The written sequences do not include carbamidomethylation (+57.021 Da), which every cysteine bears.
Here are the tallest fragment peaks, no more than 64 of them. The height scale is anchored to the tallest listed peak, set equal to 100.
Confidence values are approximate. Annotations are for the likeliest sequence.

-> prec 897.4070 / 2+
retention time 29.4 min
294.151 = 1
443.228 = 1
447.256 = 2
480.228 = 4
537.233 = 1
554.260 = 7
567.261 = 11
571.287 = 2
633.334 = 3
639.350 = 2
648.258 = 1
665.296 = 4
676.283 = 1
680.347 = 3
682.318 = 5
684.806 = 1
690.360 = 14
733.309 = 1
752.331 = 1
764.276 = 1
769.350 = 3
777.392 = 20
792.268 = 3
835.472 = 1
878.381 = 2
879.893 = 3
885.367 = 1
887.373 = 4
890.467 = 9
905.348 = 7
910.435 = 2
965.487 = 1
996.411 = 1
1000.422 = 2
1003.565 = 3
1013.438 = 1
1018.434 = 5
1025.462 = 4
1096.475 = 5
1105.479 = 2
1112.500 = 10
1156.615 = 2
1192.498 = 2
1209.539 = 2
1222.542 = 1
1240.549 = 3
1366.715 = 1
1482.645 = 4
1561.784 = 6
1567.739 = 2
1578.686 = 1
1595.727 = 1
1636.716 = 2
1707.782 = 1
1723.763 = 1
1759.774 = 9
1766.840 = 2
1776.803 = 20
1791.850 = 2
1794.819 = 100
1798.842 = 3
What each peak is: 294.151 (y2); 480.228 (y3); 567.261 (y4); 680.347 (y5); 910.435 (y7); 1025.462 (y8); 1112.500 (y9); 1240.549 (y10); 684.806 (y11²⁺); 1482.645 (y12); 1595.727 (y13); 554.260 (b5); 682.318 (b6); 769.350 (b7); 1222.542 (y10-H2O); 676.283 (y11-NH3²⁺); 733.309 (y12-NH3²⁺); 1578.686 (y13-NH3); 537.233 (b5-NH3); 665.296 (b6-NH3); 752.331 (b7-NH3); 1096.475 (b10-H2O); 1209.539 (b11-H2O); 443.228 (internal SLNQ)
Call: [-17.0265]-QSLNQQSDETLSWM[+15.9949]K
Certainty: 99%
Modifications: cyclisation to pyroglutamate on the N-terminus and oxidation on M14
Monoisotopic mass: 1792.7938 Da
Mass error: +3.2 ppm
Backbone bonds with an ion: 11 of 14
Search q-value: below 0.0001
Order not shown by the fragments: Q1-S2, E9-T10, M14-K15

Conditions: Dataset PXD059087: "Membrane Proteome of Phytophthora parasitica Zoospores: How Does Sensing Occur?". The analysed material came from Phytophthora nicotianae. Experimental condition: material: zoospore flagella membrane fraction; time: zoospore stage; medium: V8 liquid medium, then 2% water agar for 7 days, zoospores released in water; extract: membrane-enriched (Mem-PER), SDS-PAGE gel band in-gel tryptic digest. Proteins were digested with trypsin. Spectrometer: timsTOF Pro.